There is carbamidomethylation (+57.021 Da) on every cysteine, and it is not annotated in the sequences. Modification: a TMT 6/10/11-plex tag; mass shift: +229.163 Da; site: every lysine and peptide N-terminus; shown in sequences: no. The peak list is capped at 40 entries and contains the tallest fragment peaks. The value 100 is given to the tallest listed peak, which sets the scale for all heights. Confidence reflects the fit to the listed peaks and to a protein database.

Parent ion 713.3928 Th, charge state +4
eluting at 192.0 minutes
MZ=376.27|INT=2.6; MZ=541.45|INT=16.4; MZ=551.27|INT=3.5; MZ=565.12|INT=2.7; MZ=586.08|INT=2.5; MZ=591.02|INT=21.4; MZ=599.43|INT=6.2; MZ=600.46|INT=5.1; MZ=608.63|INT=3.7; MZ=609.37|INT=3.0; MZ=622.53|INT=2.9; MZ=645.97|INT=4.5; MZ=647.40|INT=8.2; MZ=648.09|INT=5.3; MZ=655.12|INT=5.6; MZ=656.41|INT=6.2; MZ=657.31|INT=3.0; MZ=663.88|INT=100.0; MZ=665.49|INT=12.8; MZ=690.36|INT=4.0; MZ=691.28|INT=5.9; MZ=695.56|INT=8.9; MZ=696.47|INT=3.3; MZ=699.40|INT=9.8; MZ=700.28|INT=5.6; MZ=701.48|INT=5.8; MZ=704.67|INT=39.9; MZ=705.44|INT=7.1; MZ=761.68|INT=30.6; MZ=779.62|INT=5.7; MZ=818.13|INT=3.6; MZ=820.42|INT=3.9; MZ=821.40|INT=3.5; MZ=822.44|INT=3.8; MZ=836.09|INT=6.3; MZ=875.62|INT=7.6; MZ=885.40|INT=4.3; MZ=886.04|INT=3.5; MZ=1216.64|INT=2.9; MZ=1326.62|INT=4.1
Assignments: 376.27 y(1) | 541.45 y(7)²⁺ | 591.02 y(8)²⁺ | 647.40 y(9)²⁺ | 704.67 y(10)²⁺ | 761.68 y(11)²⁺ | 818.13 y(12)²⁺ | 875.62 y(13)²⁺ | 599.43 b(5) | 1216.64 b(11) | 665.49 b(12)²⁺ | 779.62 b(14)²⁺ | 836.09 b(15)²⁺ | 885.40 b(16)²⁺ | 656.41 b(12)-H2O²⁺
What it could be:
  AGGLATTGNEDILDIVPTEIHQK (99%)
PTMs: only the fixed ones | Mass error: -4.2 ppm | Share of listed intensity explained: 45% | Protein: Fructose-1,6-bisphosphatase 1 (Fbp1, P19112) | Protein's organism: Rattus norvegicus | Measured neutral mass: 2849.542 Da | Stretches of unproven order: A1-A5, T6-E10, P17-Q22

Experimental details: Sample species: Rattus norvegicus. Recorded for this sample: strain: Han Wistar (RjHan:WI); time: 12 weeks on diet; diet: CDAA and CSAA animals mixed in one TMT plex. Digest: trypsin. Recorded with CID fragmentation (instrument: Orbitrap Fusion Lumos). Low-resolution MS/MS; allow 0.5 m/z on fragment masses.